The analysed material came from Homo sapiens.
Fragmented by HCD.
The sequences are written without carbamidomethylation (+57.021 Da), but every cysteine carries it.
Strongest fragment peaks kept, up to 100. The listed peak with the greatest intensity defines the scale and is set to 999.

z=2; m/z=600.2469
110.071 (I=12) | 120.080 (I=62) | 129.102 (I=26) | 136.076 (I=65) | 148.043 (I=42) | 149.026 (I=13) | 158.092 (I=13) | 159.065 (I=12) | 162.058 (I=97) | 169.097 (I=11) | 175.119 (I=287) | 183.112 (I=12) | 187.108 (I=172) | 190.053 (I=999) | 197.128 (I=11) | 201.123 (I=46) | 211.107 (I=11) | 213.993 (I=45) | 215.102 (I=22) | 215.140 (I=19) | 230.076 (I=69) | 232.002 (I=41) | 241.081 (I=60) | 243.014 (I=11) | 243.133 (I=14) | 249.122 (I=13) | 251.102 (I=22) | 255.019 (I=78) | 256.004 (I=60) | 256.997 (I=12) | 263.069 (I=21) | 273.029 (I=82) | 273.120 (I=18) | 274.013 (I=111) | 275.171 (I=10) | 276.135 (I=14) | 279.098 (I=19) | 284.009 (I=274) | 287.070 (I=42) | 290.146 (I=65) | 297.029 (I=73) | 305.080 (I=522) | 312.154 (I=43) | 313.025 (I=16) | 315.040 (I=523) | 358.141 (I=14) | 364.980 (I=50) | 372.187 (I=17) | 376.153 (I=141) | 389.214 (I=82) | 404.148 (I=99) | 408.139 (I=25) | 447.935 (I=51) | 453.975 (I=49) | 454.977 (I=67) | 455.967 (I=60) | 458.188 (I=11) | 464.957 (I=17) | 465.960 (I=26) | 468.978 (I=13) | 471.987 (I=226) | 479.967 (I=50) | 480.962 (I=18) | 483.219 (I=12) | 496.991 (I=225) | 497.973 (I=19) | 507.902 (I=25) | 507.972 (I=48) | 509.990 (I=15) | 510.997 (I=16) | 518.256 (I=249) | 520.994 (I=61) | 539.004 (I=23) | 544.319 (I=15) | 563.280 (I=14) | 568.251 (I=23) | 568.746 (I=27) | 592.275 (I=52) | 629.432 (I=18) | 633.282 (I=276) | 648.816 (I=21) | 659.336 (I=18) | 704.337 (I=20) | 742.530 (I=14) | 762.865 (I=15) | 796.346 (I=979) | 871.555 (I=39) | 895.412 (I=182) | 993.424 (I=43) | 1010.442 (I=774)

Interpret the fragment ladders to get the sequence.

The neutral mass calculated from the precursor m/z 600.2469 and charge 2+ is 1198.479 Da.

y series, C-terminal residue first, counted from water plus a proton (19.018):
y1 175.119: +156.101 = R
y2 290.146: +115.027 = D
y3 389.214: +99.068 = V
y4 518.256: +129.042 = E
y5 633.282: +115.026 = D
y6 796.346: +163.064 = Y
y7 895.412: +99.066 = V
y8 1010.442: +115.030 = D
Remaining mass between the last y ion and MH+: 189.04 = M(+15.99) with the terminal +42.01

b series, read from the N-terminus, starting from a proton (1.007):
b1 190.053: +189.046 = M(+15.99) with the terminal +42.01
b2 305.080: +115.027 = D
b3 404.148: +99.068 = V

The match is the peptide [+42.0106]-M[+15.9949]DVYDEVDR. Its calculated mass is 1198.481 Da.

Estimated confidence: very high
Peak labels: 136.076 -> immonium Y | 158.092 -> y1-17 | 162.058 -> a1 | 175.119 -> y1 | 187.108 -> internal-DV-28 | 190.053 -> b1 | 215.102 -> internal-DV | 241.081 -> b2-64 | 251.102 -> internal-YD-28 | 273.120 -> y2-17 | 279.098 -> internal-YD | 287.070 -> b2-18 | 290.146 -> y2 | 305.080 -> b2 | 372.187 -> y3-17 | 376.153 -> a3 | 389.214 -> y3 | 404.148 -> b3 | 408.139 -> internal-YDE | 518.256 -> y4 | 568.251 -> precursor-64^2+ | 633.282 -> y5 | 796.346 -> y6 | 895.412 -> y7 | 993.424 -> y8-17 | 1010.442 -> y8